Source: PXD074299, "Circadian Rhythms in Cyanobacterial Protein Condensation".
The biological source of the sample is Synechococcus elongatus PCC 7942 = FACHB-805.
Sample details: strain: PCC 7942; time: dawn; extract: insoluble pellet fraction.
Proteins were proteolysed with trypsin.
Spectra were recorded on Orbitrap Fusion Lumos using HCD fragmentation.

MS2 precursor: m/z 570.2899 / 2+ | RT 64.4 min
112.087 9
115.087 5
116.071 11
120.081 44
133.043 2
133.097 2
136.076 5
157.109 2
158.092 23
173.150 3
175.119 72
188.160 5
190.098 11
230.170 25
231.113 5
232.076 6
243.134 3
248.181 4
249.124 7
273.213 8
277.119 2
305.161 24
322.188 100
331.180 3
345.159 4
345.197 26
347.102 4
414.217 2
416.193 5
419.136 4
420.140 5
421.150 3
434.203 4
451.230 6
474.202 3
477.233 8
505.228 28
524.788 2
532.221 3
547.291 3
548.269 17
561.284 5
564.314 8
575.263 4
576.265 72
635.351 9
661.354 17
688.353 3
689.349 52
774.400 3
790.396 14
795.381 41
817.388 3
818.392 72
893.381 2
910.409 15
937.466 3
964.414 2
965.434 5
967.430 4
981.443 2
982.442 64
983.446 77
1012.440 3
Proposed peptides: {"(tmt)-DC(cam)AIEFR": "99%"}
Elemental formula: C46[13C]4H79N12[15N]O15S
Theoretical neutral mass: 1138.5644 Da
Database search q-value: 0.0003
Protein: LL-diaminopimelate aminotransferase (dapL, Q31PY6)
Species: Synechococcus elongatus
Neutral mass: 1138.565 Da
Peaks accounted for:
mz,ion
322.188,y2
175.119,y1
576.265,b3
818.392,b5
689.349,b4
120.081,immonium F
795.381,y6
505.228,b2
345.197,b1
230.170,whole tag
305.161,y2-NH3
158.092,y1-NH3
548.269,a3
661.354,a4
790.396,a5
112.087,immonium R-NH3
635.351,y5
477.233,a2
564.314,y4
249.124,internal EF-CO
232.076,internal C(cam)A
451.230,y3
561.284,parent-H2O^2
345.159,internal C(cam)AI
434.203,y3-NH3
547.291,y4-NH3
474.202,internal C(cam)AIE
243.134,internal IE
133.043,immonium C(cam)
157.109,y1-H2O
277.119,internal EF